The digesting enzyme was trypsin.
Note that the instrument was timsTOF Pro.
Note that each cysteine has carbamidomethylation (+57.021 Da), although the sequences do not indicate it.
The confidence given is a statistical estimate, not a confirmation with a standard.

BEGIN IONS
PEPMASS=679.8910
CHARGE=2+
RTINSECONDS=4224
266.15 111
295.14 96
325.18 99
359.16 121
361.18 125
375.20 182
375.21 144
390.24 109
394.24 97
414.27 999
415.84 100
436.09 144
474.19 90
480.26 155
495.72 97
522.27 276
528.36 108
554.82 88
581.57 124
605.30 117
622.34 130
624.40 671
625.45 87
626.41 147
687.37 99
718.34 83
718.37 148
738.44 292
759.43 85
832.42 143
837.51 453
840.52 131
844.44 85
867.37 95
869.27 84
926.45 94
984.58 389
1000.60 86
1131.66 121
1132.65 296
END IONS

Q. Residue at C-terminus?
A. Residue: lysine (K).

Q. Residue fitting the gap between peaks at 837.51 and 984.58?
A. The interval measures 147.07 and matches phenylalanine (F), residue mass 147.07.

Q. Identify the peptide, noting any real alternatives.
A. NLFFVNPIPLGK
Confidence: very high, 99%

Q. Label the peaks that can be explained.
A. y4 = 414.27 | y6 = 624.40 | y7 = 738.44 | y8 = 837.51 | y9 = 984.58 | y10 = 1131.66 | b3 = 375.20 | b4 = 522.27 | b7 = 832.42 | b6-NH3 = 718.34 | internal FF = 295.14 | internal NPI = 325.18 | internal FVN = 361.18

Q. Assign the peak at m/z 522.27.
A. The identity of the m/z 522.27 peak is b4: the first 4 residues (NLFF), charge 1+.

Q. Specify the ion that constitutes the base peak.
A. That's y4 at m/z 414.27, in other words the last 4 residues (PLGK), charge 1+.

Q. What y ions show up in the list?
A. y4, y6, y7, y8, y9 and y10.